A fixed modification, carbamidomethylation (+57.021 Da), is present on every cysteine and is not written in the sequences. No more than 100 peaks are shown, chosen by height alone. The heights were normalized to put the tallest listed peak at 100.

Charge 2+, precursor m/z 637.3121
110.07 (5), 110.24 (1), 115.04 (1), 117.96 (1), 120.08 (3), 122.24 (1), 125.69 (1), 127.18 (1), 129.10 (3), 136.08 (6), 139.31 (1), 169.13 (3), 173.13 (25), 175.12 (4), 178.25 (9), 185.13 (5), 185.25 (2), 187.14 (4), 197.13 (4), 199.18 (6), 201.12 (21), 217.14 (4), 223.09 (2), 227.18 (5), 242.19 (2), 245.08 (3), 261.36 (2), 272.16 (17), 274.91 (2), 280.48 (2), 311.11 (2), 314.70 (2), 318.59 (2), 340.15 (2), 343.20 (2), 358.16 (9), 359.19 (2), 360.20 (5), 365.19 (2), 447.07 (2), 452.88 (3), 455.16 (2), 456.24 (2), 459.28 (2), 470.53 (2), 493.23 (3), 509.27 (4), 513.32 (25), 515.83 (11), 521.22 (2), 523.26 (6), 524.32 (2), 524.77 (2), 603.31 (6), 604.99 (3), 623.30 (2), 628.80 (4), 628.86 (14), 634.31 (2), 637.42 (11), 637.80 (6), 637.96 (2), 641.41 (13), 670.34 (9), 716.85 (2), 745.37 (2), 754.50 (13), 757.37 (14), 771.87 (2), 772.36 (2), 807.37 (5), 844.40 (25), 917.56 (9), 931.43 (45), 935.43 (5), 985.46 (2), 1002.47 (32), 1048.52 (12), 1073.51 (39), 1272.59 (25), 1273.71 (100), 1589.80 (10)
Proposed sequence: SLAASSSFYGQR [confident, 99%]
Precursor error: -0.2 ppm
Bond coverage: 9 of 11
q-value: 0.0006
Species: Homo sapiens
Measured neutral mass: 1272.610 Da
Order not shown by the fragments: S1-L2, G10-Q11
Assignments: 120.08 [immonium F], 136.08 [immonium Y], 173.13 [a2], 175.12 [y1], 185.13 [internal LA], 201.12 [b2], 272.16 [b3], 343.20 [b4], 360.20 [y3], 523.26 [y4], 628.80 [p-NH3 2+], 670.34 [y5], 757.37 [y6], 844.40 [y7], 931.43 [y8], 1002.47 [y9], 1073.51 [y10]

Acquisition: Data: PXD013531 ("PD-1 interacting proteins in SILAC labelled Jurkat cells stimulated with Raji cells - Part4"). The sample is from Homo sapiens. The sample: strain: Jurkat T cells with heavy-labelled Raji B cells; material: PD-1-OST affinity-purified complexes from cell lysate; extract: Strep-Tactin affinity purification. Digestion protease: trypsin. Analysis was carried out on Orbitrap Fusion Lumos. Peaks come from MaxQuant's processed lists, in which most multiply charged fragments are given as 1+.